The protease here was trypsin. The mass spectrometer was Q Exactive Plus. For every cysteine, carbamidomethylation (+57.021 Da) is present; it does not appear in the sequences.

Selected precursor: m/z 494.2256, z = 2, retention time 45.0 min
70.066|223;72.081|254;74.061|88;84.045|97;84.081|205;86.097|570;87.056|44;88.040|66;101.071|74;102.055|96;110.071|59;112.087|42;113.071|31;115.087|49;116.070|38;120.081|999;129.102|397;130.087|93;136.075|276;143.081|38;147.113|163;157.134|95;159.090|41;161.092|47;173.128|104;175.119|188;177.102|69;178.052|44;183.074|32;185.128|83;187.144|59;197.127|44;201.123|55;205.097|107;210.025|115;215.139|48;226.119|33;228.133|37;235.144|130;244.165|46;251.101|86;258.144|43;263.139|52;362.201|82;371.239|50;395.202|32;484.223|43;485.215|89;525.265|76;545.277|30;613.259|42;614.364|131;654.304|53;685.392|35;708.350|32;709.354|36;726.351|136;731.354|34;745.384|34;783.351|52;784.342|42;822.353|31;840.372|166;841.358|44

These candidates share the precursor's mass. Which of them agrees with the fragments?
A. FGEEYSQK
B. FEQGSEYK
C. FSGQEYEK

A

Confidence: 99%
Annotation:
147.113 → y1
362.201 → y3
525.265 → y4
263.139 → y4++
654.304 → y5
783.351 → y6
840.372 → y7
205.097 → b2
129.102 → y1-H2O
130.087 → y1-NH3
258.144 → y2-NH3
822.353 → y7-H2O
177.102 → a2
485.215 → precursor-H2O++
84.045 → imm(E-H2O)
84.081 → imm(K-NH3)
101.071 → imm(Q)
102.055 → imm(E)
120.081 → imm(F)
136.075 → imm(Y)